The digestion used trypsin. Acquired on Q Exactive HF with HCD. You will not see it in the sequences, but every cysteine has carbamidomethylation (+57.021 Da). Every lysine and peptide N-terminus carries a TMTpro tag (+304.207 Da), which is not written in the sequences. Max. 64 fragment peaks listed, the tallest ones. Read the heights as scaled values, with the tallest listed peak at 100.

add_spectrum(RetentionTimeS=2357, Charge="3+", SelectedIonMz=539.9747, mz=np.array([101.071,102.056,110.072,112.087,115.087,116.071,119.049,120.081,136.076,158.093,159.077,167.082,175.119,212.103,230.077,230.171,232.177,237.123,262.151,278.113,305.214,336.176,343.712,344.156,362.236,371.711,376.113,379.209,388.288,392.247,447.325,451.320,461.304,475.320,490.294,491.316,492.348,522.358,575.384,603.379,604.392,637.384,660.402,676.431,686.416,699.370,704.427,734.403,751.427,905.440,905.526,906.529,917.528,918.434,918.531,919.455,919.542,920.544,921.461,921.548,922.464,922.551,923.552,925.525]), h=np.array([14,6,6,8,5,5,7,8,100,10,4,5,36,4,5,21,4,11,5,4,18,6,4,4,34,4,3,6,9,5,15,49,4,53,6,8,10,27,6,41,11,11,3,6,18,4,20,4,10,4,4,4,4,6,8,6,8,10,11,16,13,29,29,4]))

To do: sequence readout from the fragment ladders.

The precursor, m/z 539.9747 with charge state 3+, has neutral mass 1616.902 Da.

Start at 19.018 (water plus a proton) and follow the y series from the C-terminus:
y1 451.320: +432.302 = K(+304.21)
y2 522.358: +71.038 = A
y3 637.384: +115.026 = D
y4 751.427: +114.043 = N
Final y -> MH+: 866.48 = residues left unassigned

In the b series, reading runs from the N-terminus and begins at a proton (1.007):
b1 362.236: +361.229 = G with the terminal +304.21
b2 475.320: +113.084 = L/I
b3 603.379: +128.059 = Q
b4 704.427: +101.048 = T

Given the precursor mass, the b ion at 704.427 and the y ion at 751.427 break bonds that are 163.06 apart: Y

The match is GIQTYNDAK (calculated mass 1616.902 Da). The ladders do not distinguish L from I.

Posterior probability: 99%
Matched peaks:
| m/z | ion |
|---|---|
| 136.076 | immonium Y |
| 475.320 | b2 |
| 451.320 | y1 |
| 603.379 | b3 |
| 362.236 | b1 |
| 522.358 | y2 |
| 704.427 | b4 |
| 305.214 | tag ion |
| 686.416 | b4-H2O |
| 447.325 | a2 |
| 101.071 | immonium Q |
| 637.384 | y3 |
| 751.427 | y4 |
| 575.384 | a3 |
| 676.431 | a4 |
| 230.077 | ND internal |
| 734.403 | y4-NH3 |
| 278.113 | YN internal |